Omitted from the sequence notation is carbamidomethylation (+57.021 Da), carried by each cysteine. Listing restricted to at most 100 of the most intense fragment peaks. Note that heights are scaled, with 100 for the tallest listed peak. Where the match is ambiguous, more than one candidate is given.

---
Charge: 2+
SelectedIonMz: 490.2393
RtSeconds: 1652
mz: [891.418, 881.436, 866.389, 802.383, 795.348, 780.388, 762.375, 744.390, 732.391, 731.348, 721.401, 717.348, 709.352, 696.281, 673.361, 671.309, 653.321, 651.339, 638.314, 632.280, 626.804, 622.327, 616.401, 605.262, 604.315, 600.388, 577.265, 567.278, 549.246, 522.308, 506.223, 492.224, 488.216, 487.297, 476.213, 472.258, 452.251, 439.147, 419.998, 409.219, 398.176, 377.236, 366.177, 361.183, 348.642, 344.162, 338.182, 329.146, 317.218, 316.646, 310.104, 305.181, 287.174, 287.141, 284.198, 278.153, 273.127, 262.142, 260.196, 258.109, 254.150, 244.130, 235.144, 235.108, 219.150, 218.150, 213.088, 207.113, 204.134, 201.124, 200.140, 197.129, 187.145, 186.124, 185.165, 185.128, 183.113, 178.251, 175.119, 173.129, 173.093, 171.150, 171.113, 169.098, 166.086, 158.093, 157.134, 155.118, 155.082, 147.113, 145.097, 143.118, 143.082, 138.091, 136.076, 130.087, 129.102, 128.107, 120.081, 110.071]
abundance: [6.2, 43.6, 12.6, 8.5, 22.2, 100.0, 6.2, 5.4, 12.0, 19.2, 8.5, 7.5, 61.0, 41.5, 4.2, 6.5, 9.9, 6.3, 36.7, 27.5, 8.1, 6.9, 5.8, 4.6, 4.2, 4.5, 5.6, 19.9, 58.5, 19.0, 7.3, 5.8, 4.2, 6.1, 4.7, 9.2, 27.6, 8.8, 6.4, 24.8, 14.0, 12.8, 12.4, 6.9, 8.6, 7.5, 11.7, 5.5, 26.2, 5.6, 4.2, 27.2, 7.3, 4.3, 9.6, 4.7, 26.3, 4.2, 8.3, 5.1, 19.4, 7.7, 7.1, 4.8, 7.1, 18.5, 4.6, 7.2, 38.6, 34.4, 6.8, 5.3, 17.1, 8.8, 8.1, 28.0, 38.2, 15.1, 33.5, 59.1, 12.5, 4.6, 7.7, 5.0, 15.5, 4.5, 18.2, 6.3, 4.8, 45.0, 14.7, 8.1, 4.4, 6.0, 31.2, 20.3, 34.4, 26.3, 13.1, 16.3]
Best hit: LAVM[Oxidation]GMADR
Match probability: 0.99
Not ruled out: none
PTMs: oxidation on M4
Molecular formula: C39H70N12O13S2
Theoretical neutral mass: 978.4627 Da
Mass error: +1.4 ppm
Bonds covered: 7 of 8
Residues the ladder does not order: A7-D8
Fragment assignments: 157.134 a(2), 158.093 y(1)-NH3, 175.119 y(1), 185.128 b(2), 284.198 b(3), 316.646 y(6)-CH4SO²⁺, 348.642 y(6)²⁺, 361.183 y(3), 366.177 y(7)-CH4SO²⁺, 398.176 y(7)²⁺, 492.224 y(4), 549.246 y(5), 632.280 y(6)-CH4SO, 696.281 y(6), 731.348 y(7)-CH4SO, 795.348 y(7), 802.383 y(8)-CH4SO, 866.389 y(8)
Likely also present: VTAAADFTGK, charge 2, m/z 490.76; its peaks: 147.113 y(1), 201.124 b(2), 204.134 y(2), 305.181 y(3), 452.251 y(4), 567.278 y(5), 638.314 y(6), 709.352 y(7), 780.388 y(8), 881.436 y(9)

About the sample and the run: The material is from Moorella thermoacetica ATCC 39073. Enzyme: trypsin. Spectra were acquired by HCD fragmentation; the instrument was Orbitrap Fusion Lumos.